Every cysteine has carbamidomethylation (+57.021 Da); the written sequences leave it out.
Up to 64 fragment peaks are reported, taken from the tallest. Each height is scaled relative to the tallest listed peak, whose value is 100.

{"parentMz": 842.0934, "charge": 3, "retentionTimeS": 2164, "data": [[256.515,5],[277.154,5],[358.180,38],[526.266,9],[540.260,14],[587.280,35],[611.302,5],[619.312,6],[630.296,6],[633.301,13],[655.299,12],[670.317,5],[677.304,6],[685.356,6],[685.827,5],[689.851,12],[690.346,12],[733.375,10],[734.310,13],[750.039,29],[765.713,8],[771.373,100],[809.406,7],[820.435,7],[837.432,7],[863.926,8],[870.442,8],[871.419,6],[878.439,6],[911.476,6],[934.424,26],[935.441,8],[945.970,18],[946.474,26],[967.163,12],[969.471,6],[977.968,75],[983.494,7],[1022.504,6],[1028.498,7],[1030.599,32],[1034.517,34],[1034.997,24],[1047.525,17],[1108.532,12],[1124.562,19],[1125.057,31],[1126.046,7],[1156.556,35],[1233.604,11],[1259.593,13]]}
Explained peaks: y5 at 587.280 | y6 at 734.310 | y8 at 934.424 | y9 at 1047.525 | y10 at 1233.604 | y11(2+) at 685.827 | y17(2+) at 977.968 | y18(2+) at 1034.517 | y20(2+) at 1156.556 | y20(3+) at 771.373 | y6-CH4SO at 670.317 | y11-NH3(2+) at 677.304 | y17-CH4SO(2+) at 945.970 | y17-NH3(2+) at 969.471 | y20-CH4SO(2+) at 1124.562 | int(LPM(ox)) at 358.180 | y17-CH4SO(2+) M+1 at 946.474 | y20-CH4SO(2+) M+1 at 1125.057
ID: VLPM(ox)LPEALSSHWLSLM(ox)PGEER - 90%
Calculated mass: 2523.2502 Da
Explained intensity: 60%
Backbone bonds with an ion: 9 of 21
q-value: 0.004
Protein: exoribonuclease II (MXAN_0024, Q1DGB6)
Protein positions: 246-267
Species: Myxococcus xanthus
Order not fixed by the main ion series: V1-L2, P3-M4, P6-S11, S15-L16, P18-R22

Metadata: Sampled organism(s): Myxococcus xanthus. Conditions of this sample: material: cells; treatment: biotin 100 µM and cephalexin 35 µg/ml; time: 4 h; medium: 1% CTT liquid medium; extract: streptavidin enrichment of biotinylated proteins, on-bead tryptic digest. Digestion enzyme: trypsin. Measured on Orbitrap Exploris 480 (HCD).